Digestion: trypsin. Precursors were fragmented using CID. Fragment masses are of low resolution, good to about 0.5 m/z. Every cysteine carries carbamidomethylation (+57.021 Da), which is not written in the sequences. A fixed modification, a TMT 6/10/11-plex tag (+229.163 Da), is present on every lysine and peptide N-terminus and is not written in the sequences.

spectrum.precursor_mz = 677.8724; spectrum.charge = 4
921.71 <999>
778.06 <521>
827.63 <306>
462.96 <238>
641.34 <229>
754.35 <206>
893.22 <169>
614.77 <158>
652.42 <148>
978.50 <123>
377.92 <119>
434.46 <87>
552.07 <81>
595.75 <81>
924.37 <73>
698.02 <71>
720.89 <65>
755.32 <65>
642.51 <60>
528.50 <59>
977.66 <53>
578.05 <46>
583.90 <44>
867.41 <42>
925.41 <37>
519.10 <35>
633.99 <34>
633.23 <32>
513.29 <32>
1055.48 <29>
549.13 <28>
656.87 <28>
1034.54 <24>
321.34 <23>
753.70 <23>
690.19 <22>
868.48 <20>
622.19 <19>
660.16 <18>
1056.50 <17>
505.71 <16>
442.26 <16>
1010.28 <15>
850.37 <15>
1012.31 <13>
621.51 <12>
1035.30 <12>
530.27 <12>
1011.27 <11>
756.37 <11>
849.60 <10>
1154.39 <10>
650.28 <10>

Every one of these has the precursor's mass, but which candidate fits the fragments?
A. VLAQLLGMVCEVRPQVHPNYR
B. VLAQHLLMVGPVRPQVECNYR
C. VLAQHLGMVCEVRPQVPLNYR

Pick A, VLAQLLGMVCEVRPQVHPNYR.

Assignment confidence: high
Matched peaks: 377.92 [b(5)^2]; 434.46 [b(6)^2]; 462.96 [b(7)^2]; 513.29 [b(3)]; 549.13 [y(4)]; 552.07 [y(13)^3]; 583.90 [y(9)^2]; 595.75 [y(14)^3]; 614.77 [y(15)^3]; 633.23 [y(10)^2]; 641.34 [b(4)]; 642.51 [b(4)+i]; 652.42 [y(16)^3]; 690.19 [y(17)^3]; 698.02 [y(11)^2]; 754.35 [b(5)]; 755.32 [b(5)+i]; 778.06 [y(12)^2]; 827.63 [y(13)^2]; 867.41 [b(6)]; 868.48 [b(6)+i]; 893.22 [y(14)^2]; 921.71 [y(15)^2]; 924.37 [b(7)]; 925.41 [b(7)+i]; 1034.54 [y(17)^2]; 1055.48 [b(8)]; 1056.50 [b(8)+i]